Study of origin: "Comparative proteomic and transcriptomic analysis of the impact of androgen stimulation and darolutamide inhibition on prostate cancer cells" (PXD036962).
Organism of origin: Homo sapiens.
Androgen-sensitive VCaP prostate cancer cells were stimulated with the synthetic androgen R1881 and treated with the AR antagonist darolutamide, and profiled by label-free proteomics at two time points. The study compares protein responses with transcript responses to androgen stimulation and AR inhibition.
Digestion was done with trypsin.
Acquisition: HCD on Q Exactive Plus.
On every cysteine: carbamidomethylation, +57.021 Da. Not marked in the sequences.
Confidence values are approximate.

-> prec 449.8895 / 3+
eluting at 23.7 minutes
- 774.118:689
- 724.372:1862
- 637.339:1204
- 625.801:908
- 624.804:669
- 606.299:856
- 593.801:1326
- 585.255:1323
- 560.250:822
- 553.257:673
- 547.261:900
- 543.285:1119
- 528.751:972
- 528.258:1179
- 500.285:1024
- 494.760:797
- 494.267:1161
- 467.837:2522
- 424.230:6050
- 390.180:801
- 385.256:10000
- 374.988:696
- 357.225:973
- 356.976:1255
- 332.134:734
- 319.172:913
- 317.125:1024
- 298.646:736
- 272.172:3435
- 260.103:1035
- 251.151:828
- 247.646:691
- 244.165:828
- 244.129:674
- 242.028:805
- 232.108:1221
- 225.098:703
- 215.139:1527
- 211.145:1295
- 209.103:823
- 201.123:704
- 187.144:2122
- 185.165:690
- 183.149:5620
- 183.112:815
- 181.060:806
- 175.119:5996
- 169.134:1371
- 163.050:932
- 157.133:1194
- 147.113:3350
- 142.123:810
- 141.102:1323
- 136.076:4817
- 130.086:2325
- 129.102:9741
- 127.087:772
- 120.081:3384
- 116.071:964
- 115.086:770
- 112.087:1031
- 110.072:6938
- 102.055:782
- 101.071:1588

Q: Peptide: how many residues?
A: 11 residues.

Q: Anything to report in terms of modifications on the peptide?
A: Yes. Present: oxidation on M4.

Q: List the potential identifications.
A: PIEM(ox)HSHDPLR, 99%

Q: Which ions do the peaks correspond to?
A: 175.119 is y1, 385.256 is y3, 500.285 is y4, 637.339 is y5, 319.172 is y5++, 724.372 is y6, 625.801 is y10++, 211.145 is b2, 560.250 is y9-H2O++, 593.801 is y10-CH4SO++, 183.149 is a2, 102.055 is imm E, 110.072 is imm H, 112.087 is imm R-NH3

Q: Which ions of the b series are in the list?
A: b2.

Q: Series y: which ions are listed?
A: y1, y3, y4, y5, y6 and y10.